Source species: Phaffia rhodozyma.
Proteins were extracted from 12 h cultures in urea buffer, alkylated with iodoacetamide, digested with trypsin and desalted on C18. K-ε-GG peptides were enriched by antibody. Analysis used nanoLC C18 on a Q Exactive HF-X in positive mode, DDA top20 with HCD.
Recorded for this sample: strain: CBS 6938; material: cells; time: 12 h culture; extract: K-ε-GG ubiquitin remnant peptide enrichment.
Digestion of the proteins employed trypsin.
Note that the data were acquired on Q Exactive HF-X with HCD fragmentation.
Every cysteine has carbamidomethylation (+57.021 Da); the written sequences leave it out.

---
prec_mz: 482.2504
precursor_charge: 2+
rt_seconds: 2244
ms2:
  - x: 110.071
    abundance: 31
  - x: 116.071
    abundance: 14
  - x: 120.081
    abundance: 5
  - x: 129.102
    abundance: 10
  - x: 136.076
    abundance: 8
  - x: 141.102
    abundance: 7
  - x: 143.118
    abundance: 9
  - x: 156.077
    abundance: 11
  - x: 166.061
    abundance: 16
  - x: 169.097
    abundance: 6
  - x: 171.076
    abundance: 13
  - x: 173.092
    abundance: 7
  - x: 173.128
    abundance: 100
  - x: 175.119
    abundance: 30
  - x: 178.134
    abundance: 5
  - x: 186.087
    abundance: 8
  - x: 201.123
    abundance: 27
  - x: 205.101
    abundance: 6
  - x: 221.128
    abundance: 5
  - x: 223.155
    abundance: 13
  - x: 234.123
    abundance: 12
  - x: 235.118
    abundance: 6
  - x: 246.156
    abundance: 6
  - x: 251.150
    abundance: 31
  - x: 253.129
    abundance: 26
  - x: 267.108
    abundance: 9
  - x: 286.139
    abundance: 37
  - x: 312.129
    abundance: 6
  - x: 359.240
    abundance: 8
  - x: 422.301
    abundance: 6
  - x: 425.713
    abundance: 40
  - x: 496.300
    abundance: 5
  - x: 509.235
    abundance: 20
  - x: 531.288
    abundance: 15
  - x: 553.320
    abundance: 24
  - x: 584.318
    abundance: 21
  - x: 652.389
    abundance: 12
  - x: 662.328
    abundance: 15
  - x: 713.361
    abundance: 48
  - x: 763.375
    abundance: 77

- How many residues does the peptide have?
  8 residues long.

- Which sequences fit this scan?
  * TVTMNLER	high, 98%

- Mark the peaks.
  a2 (173.13), y1 (175.12), b2 (201.12), y4 (531.29), y5 (662.33), y6 (763.38)

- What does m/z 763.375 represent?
  The peak at m/z 763.375 comes from y6, that is, the last 6 residues (TMNLER), charge 1+.

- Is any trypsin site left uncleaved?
  No missed sites.

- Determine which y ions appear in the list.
  y1, y4, y5 and y6.

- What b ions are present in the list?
  b2.